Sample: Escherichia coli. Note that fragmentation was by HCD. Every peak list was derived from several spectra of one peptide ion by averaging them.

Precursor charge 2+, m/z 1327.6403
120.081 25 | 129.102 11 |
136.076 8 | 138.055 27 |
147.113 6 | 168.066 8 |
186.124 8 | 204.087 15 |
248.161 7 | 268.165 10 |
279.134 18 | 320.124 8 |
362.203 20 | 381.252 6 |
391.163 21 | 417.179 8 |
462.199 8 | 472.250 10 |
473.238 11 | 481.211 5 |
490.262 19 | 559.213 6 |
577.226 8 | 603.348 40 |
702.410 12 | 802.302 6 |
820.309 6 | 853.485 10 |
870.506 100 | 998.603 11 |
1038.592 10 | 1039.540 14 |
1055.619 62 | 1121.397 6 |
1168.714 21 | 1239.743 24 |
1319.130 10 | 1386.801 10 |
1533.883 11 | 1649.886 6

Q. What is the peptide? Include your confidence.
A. AGFDAN[Deamidated]GDAGEDFFAIGKPAVLQNTK [99%]

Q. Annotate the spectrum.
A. Imm-F (120.081), y1-H2O (129.102), y1 (147.113), int(GK) (186.124), y2 (248.161), int(PAV) (268.165), int(GFD) (320.124), y3 (362.203), int(PAVL) (381.252), b4 (391.163), b5 (462.199), y4-H2O (472.250), y4-NH3 (473.238), int(DFFA) (481.211), y4 (490.262), b6-H2O (559.213), b6 (577.226), y5 (603.348), y6 (702.410), b9-H2O (802.302), b9 (820.309), y8-NH3 (853.485), y8 (870.506), y9 (998.603), y10-NH3 (1038.592), y20(2+) (1039.540), y10 (1055.619), b12 (1121.397), y11 (1168.714), y12 (1239.743), prec-NH3(2+) (1319.130), y13 (1386.801), y14 (1533.883)

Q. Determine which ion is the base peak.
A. The identity of the m/z 870.506 peak is y8: the last 8 residues (PAVLQNTK), charge 1+.

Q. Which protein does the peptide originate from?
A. Flagellar hook-associated protein 1 (flgK, P33235), residues 315 to 340.